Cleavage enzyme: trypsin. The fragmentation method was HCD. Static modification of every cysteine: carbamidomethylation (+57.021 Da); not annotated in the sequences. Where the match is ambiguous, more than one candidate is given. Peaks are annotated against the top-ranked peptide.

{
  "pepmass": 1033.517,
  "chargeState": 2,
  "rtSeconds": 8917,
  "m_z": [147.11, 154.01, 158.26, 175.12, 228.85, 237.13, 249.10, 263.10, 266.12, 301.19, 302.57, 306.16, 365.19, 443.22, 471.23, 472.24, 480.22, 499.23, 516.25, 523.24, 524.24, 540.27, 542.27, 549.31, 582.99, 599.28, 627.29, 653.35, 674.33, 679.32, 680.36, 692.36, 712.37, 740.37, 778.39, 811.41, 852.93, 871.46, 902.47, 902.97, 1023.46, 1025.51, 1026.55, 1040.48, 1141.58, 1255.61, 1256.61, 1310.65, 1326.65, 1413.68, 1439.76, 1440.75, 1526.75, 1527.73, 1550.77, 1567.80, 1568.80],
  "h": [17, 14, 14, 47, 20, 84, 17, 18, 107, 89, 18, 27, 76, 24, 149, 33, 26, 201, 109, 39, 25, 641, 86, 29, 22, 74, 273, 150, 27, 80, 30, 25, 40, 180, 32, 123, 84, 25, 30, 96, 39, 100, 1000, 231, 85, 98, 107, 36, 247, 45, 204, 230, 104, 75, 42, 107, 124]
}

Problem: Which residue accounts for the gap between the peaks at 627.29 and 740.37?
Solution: Here the gap is 113.08, a match for leucine or isoleucine (L/I) with its residue mass of 113.08.

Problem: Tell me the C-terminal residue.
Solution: Arginine (R).

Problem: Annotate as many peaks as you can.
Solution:
- y1, 175.12
- y2, 306.16
- y3, 443.22
- y4, 540.27
- y5, 653.35
- y8, 1026.55
- y9, 1141.58
- y10, 1255.61
- y11, 1326.65
- y12, 1439.76
- y13, 1567.80
- y14++, 852.93
- y15++, 902.47
- b2, 263.10
- b4, 499.23
- b5, 627.29
- b6, 740.37
- b7, 811.41
- b9, 1040.48
- b12, 1413.68
- b13, 1526.75
- y4-NH3, 523.24
- y13-NH3, 1550.77
- b9-NH3, 1023.46
- a4, 471.23
- a6, 712.37
- internal-VH, 237.13
- internal-HQ, 266.12
- internal-VHQ, 365.19
- internal-DVHQ, 480.22
- y10 isotope, 1256.61
- y12 isotope, 1440.75
- y13 isotope, 1568.80

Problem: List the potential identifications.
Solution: FDVHQLANDPYLLPHMR
Conf.: firm

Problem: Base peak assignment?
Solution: The ion at m/z 1026.55 is y8, corresponding to the last 8 residues (PYLLPHMR), charge 1+.

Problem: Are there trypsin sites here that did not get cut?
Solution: No missed cleavages.

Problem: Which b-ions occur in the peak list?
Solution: b2, b4, b5, b6, b7, b9, b12 and b13.